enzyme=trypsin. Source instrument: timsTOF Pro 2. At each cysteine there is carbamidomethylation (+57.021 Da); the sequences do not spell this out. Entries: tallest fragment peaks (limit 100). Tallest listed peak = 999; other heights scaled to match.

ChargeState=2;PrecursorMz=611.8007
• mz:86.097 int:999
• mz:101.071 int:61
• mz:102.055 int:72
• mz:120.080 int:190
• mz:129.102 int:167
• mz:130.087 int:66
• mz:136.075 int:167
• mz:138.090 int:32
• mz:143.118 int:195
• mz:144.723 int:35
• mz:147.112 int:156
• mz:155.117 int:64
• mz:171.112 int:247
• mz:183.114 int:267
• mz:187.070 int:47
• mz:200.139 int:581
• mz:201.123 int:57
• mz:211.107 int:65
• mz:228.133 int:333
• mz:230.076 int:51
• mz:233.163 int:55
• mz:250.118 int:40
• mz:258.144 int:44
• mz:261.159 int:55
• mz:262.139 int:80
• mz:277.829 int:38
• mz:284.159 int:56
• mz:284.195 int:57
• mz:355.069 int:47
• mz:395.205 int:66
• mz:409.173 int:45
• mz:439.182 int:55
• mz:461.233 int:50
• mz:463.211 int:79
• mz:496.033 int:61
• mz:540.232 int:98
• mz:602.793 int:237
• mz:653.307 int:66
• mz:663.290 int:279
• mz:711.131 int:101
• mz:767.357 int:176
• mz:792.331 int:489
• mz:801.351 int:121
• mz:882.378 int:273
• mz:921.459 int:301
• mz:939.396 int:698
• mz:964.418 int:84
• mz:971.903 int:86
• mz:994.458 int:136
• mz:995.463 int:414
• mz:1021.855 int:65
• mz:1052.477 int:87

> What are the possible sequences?
VAIFEAEGGSDK, probability 0.99

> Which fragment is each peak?
86.097: immonium L/I, 102.055: immonium E, 120.080: immonium F, 129.102: y1-H2O+, 130.087: y1-NH3+, 143.118: a2+, 147.112: y1+, 171.112: b2+, 187.070: int(EG), 233.163: int(IF-CO), 261.159: int(IF), 262.139: y2+, 284.195: b3+, 461.233: int(AIFE), 463.211: y5+, 602.793: precursor-H2O++, 663.290: y7+, 792.331: y8+, 939.396: y9+, 1052.477: y10+

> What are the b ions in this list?
b2 and b3.

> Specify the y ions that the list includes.
y1, y2, y5, y7, y8, y9 and y10.

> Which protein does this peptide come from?
DUF6815 domain-containing protein (GSPATT00015466001, A0DC22), residues 11 to 22 (other genes whose proteins hold it: 1).

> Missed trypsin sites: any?
None present.